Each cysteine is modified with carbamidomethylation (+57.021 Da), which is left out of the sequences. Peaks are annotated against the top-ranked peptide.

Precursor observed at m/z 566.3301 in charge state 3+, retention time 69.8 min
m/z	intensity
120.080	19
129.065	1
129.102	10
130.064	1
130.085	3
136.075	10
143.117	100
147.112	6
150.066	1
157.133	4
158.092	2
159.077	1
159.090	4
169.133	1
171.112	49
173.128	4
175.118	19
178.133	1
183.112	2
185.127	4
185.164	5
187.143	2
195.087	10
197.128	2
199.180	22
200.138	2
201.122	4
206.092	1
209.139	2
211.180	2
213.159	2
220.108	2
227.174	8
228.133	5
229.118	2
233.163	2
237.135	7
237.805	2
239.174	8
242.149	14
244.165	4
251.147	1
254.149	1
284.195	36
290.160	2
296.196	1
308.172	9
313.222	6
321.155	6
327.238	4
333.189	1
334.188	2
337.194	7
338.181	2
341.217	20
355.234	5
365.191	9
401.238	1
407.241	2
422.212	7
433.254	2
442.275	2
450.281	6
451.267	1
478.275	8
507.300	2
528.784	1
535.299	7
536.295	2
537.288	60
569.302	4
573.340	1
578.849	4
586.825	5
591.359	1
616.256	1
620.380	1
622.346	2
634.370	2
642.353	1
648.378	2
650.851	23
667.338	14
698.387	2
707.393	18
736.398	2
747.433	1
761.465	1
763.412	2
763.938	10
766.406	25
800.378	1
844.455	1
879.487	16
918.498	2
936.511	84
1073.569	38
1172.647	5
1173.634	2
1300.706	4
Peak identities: 175.12 = y1 +R, 338.18 = y2 +Y, 451.27 = y3 +L, 667.34 = y5 +ES, 766.41 = y6 +V, 879.49 = y7 +I, 936.51 = y8 +G, 1073.57 = y9 +H, 537.29 = y9 2+, 1172.65 = y10 +V, 586.83 = y10 2+, 622.35 = y11 2+ +A, 1300.71 = y12 +G, 650.85 = y12 2+, 707.39 = y13 2+ +L, 763.94 = y14 2+ +L, 171.11 = b2 +GI, 284.20 = b3 +L, 761.47 = b8, 158.09 = y1-NH3, 321.16 = y2-NH3, 433.25 = y3-H2O, 918.50 = y8-H2O, 698.39 = y13-H2O 2+, 143.12 = a2, 129.07 = internal GA, 173.13 = internal SL-CO, 183.11 = internal SL-H2O, 185.16 = internal IV-CO, 195.09 = internal HG, 199.18 = internal IL-CO, 201.12 = internal SL, 209.14 = internal VH-CO, 213.16 = internal IV, 227.17 = internal IL, 228.13 = internal GAV, 229.12 = internal VE, 237.14 = internal VH, 242.15 = internal LGA, 308.17 = internal AVH, 341.22 = internal LGAV, 355.23 = internal LLGA, 365.19 = internal GAVH, 407.24 = internal VHGI, 136.08 = immonium Y
Proposed sequence: GILLGAVHGIVESLYR - 99%
Formula: C78H129N21O21
Calculated mass: 1695.9672 Da
Mass error: +0.8 ppm
Intensity explained: 79%
Bonds covered: 13 of 15
Observed mass: 1695.968 Da
Order taken from the database: G1-I2, E12-S13

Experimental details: The sample was sourced from Phaeodactylum tricornutum. The sample: material: cells. The digestion used trypsin. The mass spectrometer was Q Exactive Plus.